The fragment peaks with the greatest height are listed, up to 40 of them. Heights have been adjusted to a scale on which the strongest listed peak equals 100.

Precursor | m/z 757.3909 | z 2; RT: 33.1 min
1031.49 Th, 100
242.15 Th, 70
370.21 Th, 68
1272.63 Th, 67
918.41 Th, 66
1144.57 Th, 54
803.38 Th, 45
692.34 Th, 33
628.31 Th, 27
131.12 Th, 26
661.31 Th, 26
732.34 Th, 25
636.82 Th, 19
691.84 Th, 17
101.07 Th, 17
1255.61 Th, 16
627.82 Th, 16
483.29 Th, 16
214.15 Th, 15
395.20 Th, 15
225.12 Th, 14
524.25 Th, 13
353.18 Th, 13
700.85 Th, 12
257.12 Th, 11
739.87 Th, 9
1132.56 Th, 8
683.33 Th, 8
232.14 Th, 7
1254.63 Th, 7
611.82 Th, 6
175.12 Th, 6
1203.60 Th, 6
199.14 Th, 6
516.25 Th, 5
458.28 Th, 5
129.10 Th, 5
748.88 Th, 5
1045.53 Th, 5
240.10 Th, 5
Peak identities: 1031.49 (y9), 242.15 (b2), 370.21 (b3), 1272.63 (y11), 918.41 (y8), 1144.57 (y10), 803.38 (y7), 692.34 (y12-NH3++), 628.31 (y11-NH3++), 661.31 (y5), 732.34 (y6), 636.82 (y11++), 691.84 (y12-H2O++), 101.07 (Imm-Q), 1255.61 (y11-NH3), 627.82 (y11-H2O++), 483.29 (b4), 214.15 (a2), 395.20 (y3), 225.12 (b2-NH3), 524.25 (y4), 353.18 (b3-NH3), 700.85 (y12++), 257.12 (int QQ), 232.14 (y2), 1254.63 (y11-H2O), 175.12 (y1), 516.25 (y9++), 748.88 (prec-NH3++)
Proposed peptides:
1. IQQILDAAHEYGR (confidence 0.99)
Elemental formula: C66H104N20O21; Theoretical neutral mass: 1512.7685 Da; Explained intensity: 90%; Backbone bonds with an ion: 12 of 12; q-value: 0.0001; Protein: Ribonuclease J (rnj, D6BA17); Residues: 248-260; Order taken from the database: none

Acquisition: The sample was digested using trypsin. Which instrument and fragmentation? Orbitrap Exploris 480 and HCD.